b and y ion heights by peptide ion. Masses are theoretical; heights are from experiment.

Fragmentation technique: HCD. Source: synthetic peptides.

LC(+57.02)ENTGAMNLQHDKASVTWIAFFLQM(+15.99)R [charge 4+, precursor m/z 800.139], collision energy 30
175.119, 12 y1; 274.122, 60 b2; 322.154, 10 y2; 355.686, 9 y5++; 403.165, 16 b3
429.221, 10 y6++; 450.213, 37 y3; 464.739, 1 y7++; 517.208, 5 b4; 521.281, 2 y8++
563.297, 52 y4; 618.255, 9 b5; 685.303, 2 b12++; 710.365, 69 y5; 719.667, 6 b19+++
736.386, 2 y18+++; 746.314, 2 b7; 857.434, 81 y6; 885.898, 4 b16++; 928.471, 100 y7
935.433, 7 b17++; 975.478, 6 y25+++; 985.957, 8 b18++; 1008.479, 4 b26+++; 1041.555, 21 y8
1078.996, 9 b19++; 1171.057, 5 b21++; 1227.634, 4 y9

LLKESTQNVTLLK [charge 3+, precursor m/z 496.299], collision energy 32
147.113, 100 y1; 227.175, 39 b2; 260.197, 61 y2; 355.270, 16 b3; 373.281, 29 y3
474.329, 74 y4; 573.397, 31 y5; 630.862, 53 y11++; 687.440, 70 y6; 800.451, 15 b7
1132.621, 16 y10

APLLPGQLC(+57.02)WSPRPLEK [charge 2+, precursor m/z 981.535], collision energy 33
147.113, 3 y1; 169.097, 37 b2; 276.155, 1 y2; 282.181, 100 b3; 395.265, 33 b4
486.292, 7 y4; 642.393, 1 y5; 677.398, 3 b7; 707.369, 1 y11++; 735.880, 3 y12++
739.446, 18 y6; 784.406, 49 y13++; 790.482, 1 b8; 826.478, 17 y7; 840.948, 10 y14++
946.017, 1 y16++; 1012.557, 12 y8; 1172.588, 19 y9; 1285.672, 11 y10; 1413.731, 4 y11
1470.752, 6 y12; 1567.805, 54 y13; 1680.889, 2 y14

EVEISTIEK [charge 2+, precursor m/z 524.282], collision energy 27
147.113, 20 y1; 229.118, 21 b2; 276.155, 11 y2; 358.161, 8 b3; 389.239, 8 y3
490.287, 19 y4; 577.319, 100 y5; 690.403, 37 y6; 819.446, 65 y7

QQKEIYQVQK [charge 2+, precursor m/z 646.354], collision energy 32
147.113, 81 y1; 275.171, 68 y2; 518.295, 24 y8++; 665.362, 100 y5; 778.446, 32 y6
907.488, 42 y7; 1035.583, 59 y8

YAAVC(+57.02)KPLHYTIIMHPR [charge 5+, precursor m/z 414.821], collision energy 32
136.589, 2 y2++; 137.082, 30 y3+++; 175.119, 43 y1; 205.119, 12 y3++; 235.108, 31 b2
256.151, 2 y6+++; 270.639, 10 y4++; 272.172, 99 y2; 306.145, 23 b3; 327.181, 13 y5++
383.723, 5 y6++; 389.875, 8 y9+++; 405.213, 4 b4; 409.231, 64 y3; 427.569, 2 y10+++
434.247, 6 y7++; 459.920, 8 y11+++; 502.618, 3 y12+++; 515.779, 5 y8++; 520.771, 5 b9++
540.271, 100 y4; 555.962, 13 y13+++; 584.308, 46 y9++; 588.985, 3 y14+++; 640.850, 6 y10++
653.355, 94 y5; 689.377, 30 y11++; 753.424, 9 y12++; 766.439, 42 y6; 833.439, 10 y13++
867.487, 59 y7; 1030.550, 42 y8; 1167.609, 10 y9; 1377.746, 3 y11

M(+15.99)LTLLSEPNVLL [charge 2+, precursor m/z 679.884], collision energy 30
132.102, 23 y1; 245.186, 100 y2; 261.127, 42 b2; 344.254, 2 y3; 362.174, 26 b3
475.258, 23 b4; 555.350, 27 y5; 588.343, 54 b5; 675.375, 16 b6; 804.417, 69 b7
1015.513, 65 b9; 1114.581, 28 b10

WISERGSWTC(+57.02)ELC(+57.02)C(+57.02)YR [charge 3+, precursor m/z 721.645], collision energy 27
175.119, 5 y1; 300.171, 7 b2; 329.625, 2 y4++; 338.182, 3 y2; 386.167, 2 y5++
387.203, 1 b3; 498.213, 7 y3; 530.704, 5 y7++; 581.228, 1 y8++; 658.244, 28 y4
672.346, 1 b5; 696.804, 2 b11++; 729.368, 1 b6; 753.346, 1 b12++; 771.328, 18 y5
816.400, 3 b7; 824.345, 2 y12++; 888.866, 3 y13++; 900.370, 15 y6; 932.382, 100 y14++
988.924, 23 y15++; 994.908, 1 b15++; 1002.479, 5 b8; 1060.401, 13 y7; 1103.527, 4 b9
1161.449, 4 y8; 1347.528, 1 y9; 1392.600, 2 b11

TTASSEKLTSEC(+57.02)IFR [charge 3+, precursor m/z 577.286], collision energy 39
175.119, 44 y1; 203.103, 29 b2; 322.187, 16 y2; 435.271, 10 y3; 513.258, 4 y8++
577.305, 41 y9++; 595.302, 29 y4; 724.345, 18 y5; 764.377, 4 y13++; 811.377, 45 y6
912.424, 100 y7; 1025.508, 73 y8; 1153.603, 15 y9